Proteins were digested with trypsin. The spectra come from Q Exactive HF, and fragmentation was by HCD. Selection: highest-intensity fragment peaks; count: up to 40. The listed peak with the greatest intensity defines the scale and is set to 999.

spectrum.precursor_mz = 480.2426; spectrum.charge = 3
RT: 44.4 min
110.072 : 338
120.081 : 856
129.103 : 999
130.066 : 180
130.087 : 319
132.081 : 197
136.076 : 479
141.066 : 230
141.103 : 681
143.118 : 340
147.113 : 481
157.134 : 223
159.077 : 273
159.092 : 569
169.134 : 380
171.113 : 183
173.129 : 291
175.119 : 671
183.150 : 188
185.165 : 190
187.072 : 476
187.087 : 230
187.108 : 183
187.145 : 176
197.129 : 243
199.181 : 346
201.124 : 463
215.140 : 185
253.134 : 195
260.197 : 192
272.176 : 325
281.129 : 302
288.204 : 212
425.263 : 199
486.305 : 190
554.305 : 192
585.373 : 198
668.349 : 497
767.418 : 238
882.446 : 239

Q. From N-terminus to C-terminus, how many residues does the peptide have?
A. Peptide length = 12 residues.

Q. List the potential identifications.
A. IWADADVNEHLR
Confidence in the match: confident, 99%

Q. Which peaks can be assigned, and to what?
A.
110.07	immonium H
159.09	immonium W
175.12	y1
272.18	a2
288.20	y2
425.26	y3
554.31	y4
668.35	y5
767.42	y6
882.45	y7

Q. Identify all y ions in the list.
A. y1, y2, y3, y4, y5, y6 and y7.

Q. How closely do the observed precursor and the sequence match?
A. The computed m/z is 480.2406; the error is therefore +4.1 ppm.